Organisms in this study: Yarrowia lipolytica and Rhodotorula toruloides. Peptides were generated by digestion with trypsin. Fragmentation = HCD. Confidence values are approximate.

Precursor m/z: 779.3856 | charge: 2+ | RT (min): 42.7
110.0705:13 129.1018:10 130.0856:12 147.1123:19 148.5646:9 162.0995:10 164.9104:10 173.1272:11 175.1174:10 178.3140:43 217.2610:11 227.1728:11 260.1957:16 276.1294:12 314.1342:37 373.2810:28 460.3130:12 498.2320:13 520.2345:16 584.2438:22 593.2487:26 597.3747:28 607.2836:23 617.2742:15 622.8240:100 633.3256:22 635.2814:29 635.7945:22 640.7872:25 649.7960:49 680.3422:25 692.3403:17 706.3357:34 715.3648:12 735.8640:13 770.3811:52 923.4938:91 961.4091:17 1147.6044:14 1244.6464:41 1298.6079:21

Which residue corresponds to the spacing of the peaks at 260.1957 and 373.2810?
The gap amounts to 113.0853; the matching residue is leucine or isoleucine (L/I) at residue mass 113.0841.

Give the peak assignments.
mz,ion
147.1123,y1 +K
260.1957,y2 +I
373.2810,y3 +L
460.3130,y4 +S
597.3747,y5 +H
923.4938,y8 +PND
1147.6044,y10 +SH
1244.6464,y11 +P
622.8240,y11²⁺
680.3422,y12²⁺ +D
314.1342,b3 +PTD
635.2814,b6 +PSH
961.4091,b9 +PND
593.2487,b11²⁺ +HS
649.7960,b12²⁺ +L
706.3357,b13²⁺ +I
129.1018,y1-H2O
130.0856,y1-NH3
617.2742,b6-H2O
584.2438,b11-H2O²⁺
640.7872,b12-H2O²⁺
607.2836,a6
770.3811,precursor-H2O²⁺
110.0705,imm H

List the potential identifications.
#1 PTDPSHPNDHSLIK	0.99

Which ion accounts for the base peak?
m/z 622.8240 = y11²⁺; the last 11 residues (PSHPNDHSLIK), charge 2+.

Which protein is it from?
Methylthioribulose-1-phosphate dehydratase (MDE1, A0A061AKI3, Rhodotorula toruloides), residues 6 to 19.